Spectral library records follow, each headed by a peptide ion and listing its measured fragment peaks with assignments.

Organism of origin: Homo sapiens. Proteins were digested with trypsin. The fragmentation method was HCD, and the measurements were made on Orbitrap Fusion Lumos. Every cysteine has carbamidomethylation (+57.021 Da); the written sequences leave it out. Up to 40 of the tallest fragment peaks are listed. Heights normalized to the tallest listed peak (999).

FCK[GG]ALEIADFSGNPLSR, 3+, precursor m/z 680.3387
<peaks>
157.133,"59" [internal AL-CO]
159.357,"55"
165.103,"77"
171.581,"55"
178.203,"138"
178.223,"666"
185.129,"72" [internal AL]
197.055,"63"
221.130,"92"
235.107,"113" [internal FS]
243.135,"68" [internal LE]
276.639,"67"
403.699,"93"
472.288,"404" [y4]
550.243,"80" [b3]
556.300,"77"
586.330,"88" [y5]
612.313,"96"
614.542,"71"
643.353,"873" [y6]
730.248,"127"
730.385,"999" [y7]
734.368,"106" [b5]
863.411,"527" [b6]
877.453,"581" [y8]
934.461,"84"
976.492,"157" [b7]
992.479,"955" [y9]
1063.515,"443" [y10]
1064.533,"136"
1162.547,"122" [b9]
</peaks>
Probability correct: 99%